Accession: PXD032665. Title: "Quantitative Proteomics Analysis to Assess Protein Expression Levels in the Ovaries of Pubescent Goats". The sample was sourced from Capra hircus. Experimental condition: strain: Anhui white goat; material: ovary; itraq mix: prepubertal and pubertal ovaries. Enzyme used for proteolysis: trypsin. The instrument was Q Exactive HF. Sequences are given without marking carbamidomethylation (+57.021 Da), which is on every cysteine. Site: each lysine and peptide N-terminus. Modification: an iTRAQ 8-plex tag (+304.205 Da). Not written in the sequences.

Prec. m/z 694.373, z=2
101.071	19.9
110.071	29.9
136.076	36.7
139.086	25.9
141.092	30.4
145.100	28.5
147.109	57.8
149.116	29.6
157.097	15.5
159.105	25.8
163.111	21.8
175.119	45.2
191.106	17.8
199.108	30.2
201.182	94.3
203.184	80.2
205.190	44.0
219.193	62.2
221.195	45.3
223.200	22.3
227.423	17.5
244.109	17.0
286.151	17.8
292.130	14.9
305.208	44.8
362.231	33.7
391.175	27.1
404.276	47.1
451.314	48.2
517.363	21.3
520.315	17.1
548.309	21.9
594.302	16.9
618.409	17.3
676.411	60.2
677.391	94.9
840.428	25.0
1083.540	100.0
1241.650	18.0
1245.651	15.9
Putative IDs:
#1 GWFVYQQR | probable
Elemental formula: C59[13C]7H94N17[15N]O15; Matched intensity: 19%; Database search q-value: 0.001
Fragment annotation: 175.119 y(1) | 594.302 y(4) | 840.428 y(6) | 362.231 b(1) | 548.309 b(2) | 286.151 y(2)-NH3 | 520.315 a(2) | 101.071 imm(Q) | 136.076 imm(Y) | 305.208 tag ion